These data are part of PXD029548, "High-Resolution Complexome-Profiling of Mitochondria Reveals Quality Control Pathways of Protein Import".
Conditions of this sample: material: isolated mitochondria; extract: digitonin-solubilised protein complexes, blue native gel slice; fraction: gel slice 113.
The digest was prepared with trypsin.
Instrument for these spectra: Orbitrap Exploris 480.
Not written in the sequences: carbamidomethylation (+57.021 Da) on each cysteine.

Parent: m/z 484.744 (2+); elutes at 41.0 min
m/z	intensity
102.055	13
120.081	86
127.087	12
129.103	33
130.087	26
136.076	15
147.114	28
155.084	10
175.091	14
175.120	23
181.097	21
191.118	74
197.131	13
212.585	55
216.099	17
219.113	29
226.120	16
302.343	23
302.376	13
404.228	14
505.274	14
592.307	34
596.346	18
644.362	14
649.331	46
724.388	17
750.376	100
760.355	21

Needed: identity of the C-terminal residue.
Arginine, written R.

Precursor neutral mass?
It comes to 967.473 Da, via (m/z − 1.00728) × 2.

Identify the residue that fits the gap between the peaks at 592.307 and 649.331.
Subtraction gives 57.024, which matches the residue mass of glycine (G) (57.021).

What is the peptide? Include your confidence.
AFTGSTATGR (0.99)

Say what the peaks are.
175.120 is y1+ | 404.228 is y4+ | 505.274 is y5+ | 592.307 is y6+ | 649.331 is y7+ | 750.376 is y8+ | 219.113 is b2+ | 191.118 is a2+ | 120.081 is F immonium

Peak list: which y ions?
y1, y4, y5, y6, y7 and y8.

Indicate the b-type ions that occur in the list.
b2.